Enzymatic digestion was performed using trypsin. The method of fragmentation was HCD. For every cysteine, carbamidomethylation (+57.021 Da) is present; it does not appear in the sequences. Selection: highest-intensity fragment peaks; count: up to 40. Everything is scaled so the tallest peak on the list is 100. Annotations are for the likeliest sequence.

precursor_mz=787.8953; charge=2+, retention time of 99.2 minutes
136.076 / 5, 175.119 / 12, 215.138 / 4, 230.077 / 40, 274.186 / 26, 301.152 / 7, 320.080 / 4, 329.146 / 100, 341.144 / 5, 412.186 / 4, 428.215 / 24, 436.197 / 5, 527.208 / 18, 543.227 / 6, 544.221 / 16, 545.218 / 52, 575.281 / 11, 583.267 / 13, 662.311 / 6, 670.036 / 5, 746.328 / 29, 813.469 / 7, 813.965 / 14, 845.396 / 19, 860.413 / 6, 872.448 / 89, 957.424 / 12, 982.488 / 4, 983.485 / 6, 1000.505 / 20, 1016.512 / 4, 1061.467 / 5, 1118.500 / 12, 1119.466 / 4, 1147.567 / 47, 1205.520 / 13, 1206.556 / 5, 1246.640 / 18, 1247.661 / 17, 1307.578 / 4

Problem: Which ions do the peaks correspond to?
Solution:
175.119	y1+ +R
274.186	y2+ +V
662.311	y6+
872.448	y8+ +PI
1147.567	y10+ +FQ
1246.640	y11+ +V
230.077	b2+ +ND
329.146	b3+ +V
428.215	b4+ +V
575.281	b5+ +F
1000.505	b9+
982.488	b9-H2O+
983.485	b9-NH3+
301.152	a3+

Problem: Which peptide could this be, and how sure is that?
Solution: NDVVFQPISGEDVR
Probability correct: 0.99

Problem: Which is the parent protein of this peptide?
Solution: Mucin-4 (MUC4, Q99102), residues 5273 to 5286.

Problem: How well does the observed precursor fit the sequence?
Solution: theoretical_mz=787.8941; error=+1.5 ppm.

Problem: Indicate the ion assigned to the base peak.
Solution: The ion b3+ accounts for m/z 329.146: the first 3 residues (NDV), charge 1+.